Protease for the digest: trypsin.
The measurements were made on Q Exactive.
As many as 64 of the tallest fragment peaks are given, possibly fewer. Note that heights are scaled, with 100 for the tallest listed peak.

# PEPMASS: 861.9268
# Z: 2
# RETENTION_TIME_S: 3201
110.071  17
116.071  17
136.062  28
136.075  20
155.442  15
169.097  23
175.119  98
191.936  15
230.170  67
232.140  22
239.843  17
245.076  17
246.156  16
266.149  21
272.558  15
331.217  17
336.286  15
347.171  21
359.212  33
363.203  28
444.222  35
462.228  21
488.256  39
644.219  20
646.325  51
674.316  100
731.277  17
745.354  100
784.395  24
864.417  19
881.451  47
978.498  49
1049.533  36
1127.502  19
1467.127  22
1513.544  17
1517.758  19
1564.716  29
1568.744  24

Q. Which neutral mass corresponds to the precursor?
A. Evaluating 2 × (m/z − 1.00728) gives 1721.839 Da.

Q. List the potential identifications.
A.
1. [+229.1629]-EEGEAPPPAPASEGR (confidence 99%)

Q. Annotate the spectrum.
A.
mz,ion
169.097,internal AP
175.119,y1+
230.170,intact tag
232.140,y2+
266.149,internal APP
331.217,a1+
359.212,b1+
363.203,internal APPP
488.256,b2+
646.325,a4+
674.316,b4+
745.354,b5+
784.395,y8+
864.417,y9-NH3+
881.451,y9+
978.498,y10+
1049.533,y11+